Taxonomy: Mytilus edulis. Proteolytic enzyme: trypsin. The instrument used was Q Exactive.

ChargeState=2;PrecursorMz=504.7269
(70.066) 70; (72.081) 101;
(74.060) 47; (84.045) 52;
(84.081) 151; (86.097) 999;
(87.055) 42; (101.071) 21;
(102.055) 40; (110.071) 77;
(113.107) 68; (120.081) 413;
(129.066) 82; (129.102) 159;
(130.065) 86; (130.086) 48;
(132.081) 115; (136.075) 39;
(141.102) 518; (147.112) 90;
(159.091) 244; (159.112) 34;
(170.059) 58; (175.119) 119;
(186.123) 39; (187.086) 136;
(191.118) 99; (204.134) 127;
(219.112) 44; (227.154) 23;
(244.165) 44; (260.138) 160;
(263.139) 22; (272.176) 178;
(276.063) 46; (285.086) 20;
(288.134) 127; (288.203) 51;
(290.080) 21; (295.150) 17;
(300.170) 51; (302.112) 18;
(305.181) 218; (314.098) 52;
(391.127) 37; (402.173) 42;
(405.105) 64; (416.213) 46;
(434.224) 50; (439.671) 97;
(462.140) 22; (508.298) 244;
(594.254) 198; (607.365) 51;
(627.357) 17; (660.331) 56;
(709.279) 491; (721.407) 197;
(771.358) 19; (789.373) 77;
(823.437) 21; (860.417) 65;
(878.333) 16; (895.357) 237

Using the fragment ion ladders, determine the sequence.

Precursor: m/z 504.7269; charge: 2+; neutral mass: 1007.439 Da.

The y-ion series, read from the C-terminus, with a start of 19.018 (water plus a proton):
y1 147.112: +128.094 = K
y2 204.134: +57.022 = G
y3 305.181: +101.047 = T
y4 434.224: +129.043 = E
y5 594.254: +160.030 = C(+57.02)
y6 709.279: +115.025 = D
y7 895.357: +186.078 = W
Step from the last y ion to MH+: 113.09 = L/I

So the match is IWDC(cam)ETGK, and its mass works out to 1007.438 Da. The ladders do not distinguish L from I.

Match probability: 0.99
What each peak is: 147.11 [y1] | 204.13 [y2] | 305.18 [y3] | 434.22 [y4] | 594.25 [y5] | 709.28 [y6] | 895.36 [y7] | 300.17 [b2] | 129.10 [y1-H2O] | 130.09 [y1-NH3] | 186.12 [y2-H2O] | 416.21 [y4-H2O] | 878.33 [y7-NH3] | 439.67 [y7-NH3++] | 272.18 [a2] | 276.06 [int DC(cam)] | 290.08 [int C(cam)E] | 302.11 [int WD] | 391.13 [int C(cam)ET] | 405.11 [int DC(cam)E] | 462.14 [int WDC(cam)] | 74.06 [imm(T)] | 84.05 [imm(E-H2O)] | 84.08 [imm(K-NH3)] | 86.10 [imm(L/I)] | 102.06 [imm(E)] | 159.09 [imm(W)]